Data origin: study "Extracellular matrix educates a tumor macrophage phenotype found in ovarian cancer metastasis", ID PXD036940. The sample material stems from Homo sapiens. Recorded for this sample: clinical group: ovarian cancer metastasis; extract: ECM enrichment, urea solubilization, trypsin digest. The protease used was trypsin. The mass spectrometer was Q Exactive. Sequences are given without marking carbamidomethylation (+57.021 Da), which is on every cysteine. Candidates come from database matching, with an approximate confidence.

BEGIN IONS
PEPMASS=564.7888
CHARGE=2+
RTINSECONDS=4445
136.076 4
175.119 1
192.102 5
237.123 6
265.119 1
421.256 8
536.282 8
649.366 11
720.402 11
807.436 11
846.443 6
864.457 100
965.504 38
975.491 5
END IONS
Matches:
  YTGSALDFVR (0.99)
Error: +1.7 ppm
Explained intensity: 96%
From protein: Collagen alpha-3(VI) chain (COL6A3, P12111)
Precursor neutral mass: 1127.563 Da
Cleavage: one end was not made by the enzyme
Marked peaks: 136.076 = Imm-Y, 175.119 = y1, 237.123 = a2, 265.119 = b2, 421.256 = y3, 536.282 = y4, 649.366 = y5, 720.402 = y6, 807.436 = y7, 846.443 = y8-18, 864.457 = y8, 965.504 = y9